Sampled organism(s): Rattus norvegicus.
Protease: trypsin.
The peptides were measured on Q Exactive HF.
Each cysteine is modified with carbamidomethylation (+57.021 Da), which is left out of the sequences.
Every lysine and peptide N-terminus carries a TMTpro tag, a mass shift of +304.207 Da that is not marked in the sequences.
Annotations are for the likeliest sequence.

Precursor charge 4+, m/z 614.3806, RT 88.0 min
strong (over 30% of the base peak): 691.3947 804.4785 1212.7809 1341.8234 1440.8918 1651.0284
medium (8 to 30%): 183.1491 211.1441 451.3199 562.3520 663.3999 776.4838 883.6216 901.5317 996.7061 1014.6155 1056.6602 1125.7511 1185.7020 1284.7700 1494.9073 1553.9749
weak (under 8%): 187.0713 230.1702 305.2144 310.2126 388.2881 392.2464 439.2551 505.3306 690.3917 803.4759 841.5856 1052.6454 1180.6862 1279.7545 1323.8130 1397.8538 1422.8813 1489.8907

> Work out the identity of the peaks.
691.3947: b4, 804.4785: b5, 1440.8918: y7, 1341.8234: y6, 1212.7809: y5, 1651.0284: y9, 183.1491: IP-CO internal, 211.1441: IP internal, 883.6216: y2, 996.7061: y3, 1553.9749: y8, 451.3199: y1, 663.3999: a4, 1125.7511: y4, 562.3520: b3, 901.5317: b6, 776.4838: a5, 1014.6155: b7, 1323.8130: y6-H2O, 310.2126: PIV internal, 505.3306: b2, 392.2464: b1, 305.2144: cleaved tag, 439.2551: PIVE internal, 1422.8813: y7-H2O, 187.0713: GE internal

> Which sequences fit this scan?
1. SLGEIPIVESEIKK [99%]

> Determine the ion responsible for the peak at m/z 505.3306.
The peak at m/z 505.3306 comes from b2, that is, the first 2 residues (SL), charge 1+.

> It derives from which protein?
Coatomer subunit beta (Copb1, P23514), residues 482 to 495.

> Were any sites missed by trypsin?
1 left uncut: after K13.

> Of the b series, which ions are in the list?
b1, b2, b3, b4, b5, b6 and b7.